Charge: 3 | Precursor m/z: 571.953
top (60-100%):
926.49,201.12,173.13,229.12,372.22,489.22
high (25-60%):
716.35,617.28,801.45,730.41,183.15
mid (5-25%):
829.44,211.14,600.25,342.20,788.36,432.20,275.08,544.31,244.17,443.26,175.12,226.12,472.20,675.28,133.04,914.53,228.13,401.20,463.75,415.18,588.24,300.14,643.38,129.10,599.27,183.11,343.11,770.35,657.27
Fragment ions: 175.12 y1; 432.20 y3; 489.22 y4; 617.28 y5; 716.35 y6; 829.44 y7; 926.49 y8; 463.75 y8²⁺; 201.12 b2; 401.20 b4; 675.28 b6; 788.36 b7; 415.18 y3-NH3; 472.20 y4-NH3; 600.25 y5-NH3; 183.11 b2-H2O; 657.27 b6-H2O; 770.35 b7-H2O; 173.13 a2; 183.15 internal LP-CO; 211.14 internal LP; 228.13 internal NL; 275.08 internal C(cam)N; 133.04 C(cam) immonium
Best hit: TVEAC(cam)NLPIVQGPC(cam)R
Certainty: 0.99
Modifications: carbamidomethylation on C5 and carbamidomethylation on C14
Theoretical neutral mass: 1712.8338 Da
Backbone bonds with an ion: 10 of 14
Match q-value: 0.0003
Measured neutral mass: 1712.837 Da
Stretches of unproven order: T1-V2, E3-A4, C5-N6, P13-C14
Probably mixed in: DLLASVTAPQK (2+, m/z 571.83): 229.12 b2; 342.20 b3; 372.22 y3; 443.26 y4; 544.31 y5; 643.38 y6; 730.41 y7; 801.45 y8; 914.53 y9

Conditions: The proteins were cleaved with trypsin. The instrument was Q Exactive.